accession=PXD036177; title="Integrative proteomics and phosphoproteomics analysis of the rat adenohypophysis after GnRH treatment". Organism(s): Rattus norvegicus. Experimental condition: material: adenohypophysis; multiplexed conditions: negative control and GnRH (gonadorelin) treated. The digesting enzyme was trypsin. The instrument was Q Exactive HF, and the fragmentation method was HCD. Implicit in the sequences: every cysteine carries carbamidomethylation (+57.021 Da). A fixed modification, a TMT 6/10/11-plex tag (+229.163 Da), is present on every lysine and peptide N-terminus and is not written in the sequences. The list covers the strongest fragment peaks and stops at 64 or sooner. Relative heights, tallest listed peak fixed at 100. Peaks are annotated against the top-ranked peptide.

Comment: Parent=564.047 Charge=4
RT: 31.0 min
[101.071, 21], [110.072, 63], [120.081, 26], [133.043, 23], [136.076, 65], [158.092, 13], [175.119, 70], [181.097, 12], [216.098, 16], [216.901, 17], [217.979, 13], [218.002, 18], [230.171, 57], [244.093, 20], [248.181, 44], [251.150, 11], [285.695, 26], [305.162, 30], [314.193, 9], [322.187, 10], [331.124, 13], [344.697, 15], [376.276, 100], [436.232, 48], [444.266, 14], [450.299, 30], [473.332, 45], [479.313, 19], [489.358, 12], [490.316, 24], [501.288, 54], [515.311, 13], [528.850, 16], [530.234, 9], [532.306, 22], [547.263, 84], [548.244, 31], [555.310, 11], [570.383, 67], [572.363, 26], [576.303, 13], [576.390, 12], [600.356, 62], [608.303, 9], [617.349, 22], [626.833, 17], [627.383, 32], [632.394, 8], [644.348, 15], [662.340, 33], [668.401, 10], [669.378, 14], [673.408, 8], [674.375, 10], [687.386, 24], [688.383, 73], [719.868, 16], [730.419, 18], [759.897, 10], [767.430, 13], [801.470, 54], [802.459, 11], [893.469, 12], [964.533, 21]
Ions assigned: Q immonium (101.071), H immonium (110.072), Y immonium (136.076), whole tag (230.171), y3^2 (314.193), int. SQD (331.124), y1 (376.276), b2 (444.266), y2 (490.316), b3 (501.288), a4 (572.363), y7^2 (576.303), b4 (600.356), y8^2 (626.833), y3 (627.383), y9^2 (662.340), b5-18 (669.378), b5 (687.386), y10^2 (719.868)
Candidates:
1) VDGVSQDATTM[Oxidation]YIHNK, probability 0.99
PTMs: oxidation on M11 | Elemental formula: C91[13C]8H159N23[15N]2O32S | Calculated mass: 2252.1513 Da | Explained intensity: 38% | Measured neutral mass: 2252.159 Da | Order not shown by the fragments: V1-D2, T10-I13